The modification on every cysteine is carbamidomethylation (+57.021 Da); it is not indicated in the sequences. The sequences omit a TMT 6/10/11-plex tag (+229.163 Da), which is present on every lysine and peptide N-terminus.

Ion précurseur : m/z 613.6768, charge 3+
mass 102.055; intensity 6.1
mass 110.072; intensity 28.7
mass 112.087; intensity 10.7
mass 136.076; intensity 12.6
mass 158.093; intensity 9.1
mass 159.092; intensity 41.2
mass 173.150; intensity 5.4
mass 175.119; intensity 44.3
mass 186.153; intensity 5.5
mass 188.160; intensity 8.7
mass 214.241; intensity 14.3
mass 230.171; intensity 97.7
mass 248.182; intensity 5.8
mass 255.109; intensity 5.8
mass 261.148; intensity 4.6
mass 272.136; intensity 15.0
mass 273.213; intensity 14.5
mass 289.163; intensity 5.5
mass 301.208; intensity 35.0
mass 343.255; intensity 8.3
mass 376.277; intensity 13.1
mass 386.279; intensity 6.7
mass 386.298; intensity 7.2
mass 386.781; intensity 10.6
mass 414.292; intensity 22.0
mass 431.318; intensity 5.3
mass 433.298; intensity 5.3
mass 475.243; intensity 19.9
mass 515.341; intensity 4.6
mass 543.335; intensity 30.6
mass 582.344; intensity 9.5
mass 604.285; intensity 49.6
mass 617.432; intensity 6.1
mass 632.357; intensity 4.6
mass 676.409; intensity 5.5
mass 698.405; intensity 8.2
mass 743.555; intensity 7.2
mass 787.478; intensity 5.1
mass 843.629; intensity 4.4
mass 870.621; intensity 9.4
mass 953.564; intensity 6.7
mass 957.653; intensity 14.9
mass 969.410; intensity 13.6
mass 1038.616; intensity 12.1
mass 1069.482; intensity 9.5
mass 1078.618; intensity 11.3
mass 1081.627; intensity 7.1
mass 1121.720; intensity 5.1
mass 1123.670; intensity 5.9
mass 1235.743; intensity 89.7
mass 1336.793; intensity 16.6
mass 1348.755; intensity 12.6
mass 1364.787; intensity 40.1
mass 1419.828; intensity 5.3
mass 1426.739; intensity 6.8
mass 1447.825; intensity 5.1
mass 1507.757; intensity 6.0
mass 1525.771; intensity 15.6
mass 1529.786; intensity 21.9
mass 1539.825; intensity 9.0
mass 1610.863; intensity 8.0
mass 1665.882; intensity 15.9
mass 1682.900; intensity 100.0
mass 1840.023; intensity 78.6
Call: AIKVSYDEWNR
Assignment confidence: 0.99
Not ruled out: none
Modified residues: only the fixed ones
Elemental formula: C78[13C]8H133N19[15N]2O23
Intensity explained: 52%
Backbone bonds with an ion: 9 of 10
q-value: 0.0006
Measured neutral mass: 1838.009 Da
Ions assigned:
mass 102.055; intensity 6.1; annotation immonium E
mass 110.072; intensity 28.7; annotation unassigned
mass 112.087; intensity 10.7; annotation immonium R-17
mass 136.076; intensity 12.6; annotation immonium Y
mass 158.093; intensity 9.1; annotation y1-17
mass 159.092; intensity 41.2; annotation immonium W
mass 173.150; intensity 5.4; annotation unassigned
mass 175.119; intensity 44.3; annotation y1
mass 186.153; intensity 5.5; annotation unassigned
mass 188.160; intensity 8.7; annotation unassigned
mass 214.241; intensity 14.3; annotation unassigned
mass 230.171; intensity 97.7; annotation intact tag
mass 248.182; intensity 5.8; annotation unassigned
mass 255.109; intensity 5.8; annotation unassigned
mass 261.148; intensity 4.6; annotation unassigned
mass 272.136; intensity 15.0; annotation y2-17
mass 273.213; intensity 14.5; annotation a1
mass 289.163; intensity 5.5; annotation y2
mass 301.208; intensity 35.0; annotation b1
mass 343.255; intensity 8.3; annotation unassigned
mass 376.277; intensity 13.1; annotation unassigned
mass 386.279; intensity 6.7; annotation b3^2+
mass 386.298; intensity 7.2; annotation a2
mass 386.781; intensity 10.6; annotation unassigned
mass 414.292; intensity 22.0; annotation b2
mass 431.318; intensity 5.3; annotation unassigned
mass 433.298; intensity 5.3; annotation unassigned
mass 475.243; intensity 19.9; annotation y3
mass 515.341; intensity 4.6; annotation unassigned
mass 543.335; intensity 30.6; annotation unassigned
mass 582.344; intensity 9.5; annotation unassigned
mass 604.285; intensity 49.6; annotation y4
mass 617.432; intensity 6.1; annotation unassigned
mass 632.357; intensity 4.6; annotation unassigned
mass 676.409; intensity 5.5; annotation unassigned
mass 698.405; intensity 8.2; annotation unassigned
mass 743.555; intensity 7.2; annotation a3
mass 787.478; intensity 5.1; annotation unassigned
mass 843.629; intensity 4.4; annotation unassigned
mass 870.621; intensity 9.4; annotation b4
mass 953.564; intensity 6.7; annotation unassigned
mass 957.653; intensity 14.9; annotation b5
mass 969.410; intensity 13.6; annotation y7
mass 1038.616; intensity 12.1; annotation unassigned
mass 1069.482; intensity 9.5; annotation unassigned
mass 1078.618; intensity 11.3; annotation unassigned
mass 1081.627; intensity 7.1; annotation unassigned
mass 1121.720; intensity 5.1; annotation unassigned
mass 1123.670; intensity 5.9; annotation unassigned
mass 1235.743; intensity 89.7; annotation b7
mass 1336.793; intensity 16.6; annotation a8
mass 1348.755; intensity 12.6; annotation unassigned
mass 1364.787; intensity 40.1; annotation b8
mass 1419.828; intensity 5.3; annotation unassigned
mass 1426.739; intensity 6.8; annotation unassigned
mass 1447.825; intensity 5.1; annotation unassigned
mass 1507.757; intensity 6.0; annotation unassigned
mass 1525.771; intensity 15.6; annotation unassigned
mass 1529.786; intensity 21.9; annotation unassigned
mass 1539.825; intensity 9.0; annotation unassigned
mass 1610.863; intensity 8.0; annotation unassigned
mass 1665.882; intensity 15.9; annotation unassigned
mass 1682.900; intensity 100.0; annotation unassigned
mass 1840.023; intensity 78.6; annotation unassigned

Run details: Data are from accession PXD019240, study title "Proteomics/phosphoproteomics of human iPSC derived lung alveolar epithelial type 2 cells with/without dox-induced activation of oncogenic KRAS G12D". The material is from Homo sapiens. Sample conditions: strain: iPSC line with NKX2-1 GFP and SFTPC tdTomato reporters; material: iPSC-derived alveolar epithelial type 2 cells; genotype: doxycycline-inducible KRAS G12D in AAVS1; extract: whole proteome; tmt mix: doxycycline vs vehicle. Proteolysis: trypsin. Spectrometer: Q Exactive HF-X. Fragment peaks have been charge-reduced to 1+ wherever their charge could be determined.